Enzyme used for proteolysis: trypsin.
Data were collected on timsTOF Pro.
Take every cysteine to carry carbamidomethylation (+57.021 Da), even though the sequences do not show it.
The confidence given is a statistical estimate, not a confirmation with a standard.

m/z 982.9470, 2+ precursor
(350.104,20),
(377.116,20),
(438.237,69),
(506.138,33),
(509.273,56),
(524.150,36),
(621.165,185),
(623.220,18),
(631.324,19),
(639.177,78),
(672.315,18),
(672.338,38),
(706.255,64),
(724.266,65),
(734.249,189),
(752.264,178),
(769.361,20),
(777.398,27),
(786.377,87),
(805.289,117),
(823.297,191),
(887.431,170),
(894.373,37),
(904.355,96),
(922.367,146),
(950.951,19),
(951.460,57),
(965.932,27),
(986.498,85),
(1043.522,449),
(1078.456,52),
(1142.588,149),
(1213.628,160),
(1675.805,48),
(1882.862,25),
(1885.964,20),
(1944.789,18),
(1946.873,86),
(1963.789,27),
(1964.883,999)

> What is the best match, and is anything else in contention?
ECSM[+15.9949]DIAVGVTNYAYQK, 99%

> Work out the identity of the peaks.
438.237 y3, 509.273 y4, 672.338 y5, 786.377 y6, 887.431 y7, 986.498 y8, 1043.522 y9, 1142.588 y10, 1213.628 y11, 1675.805 y15, 377.116 b3, 524.150 b4, 639.177 b5, 752.264 b6, 823.297 b7, 922.367 b8, 1078.456 b10, 769.361 y6-17, 506.138 b4-18, 621.165 b5-18, 734.249 b6-18, 805.289 b7-18, 904.355 b8-18, 724.266 a6, 894.373 a8, 950.951 prec-64^2, 1964.883 prec, 350.104 internal-SM[+15.9949]D

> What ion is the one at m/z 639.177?
Ion b5 is the peak at m/z 639.177: the first 5 residues (ECSMD), charge 1+.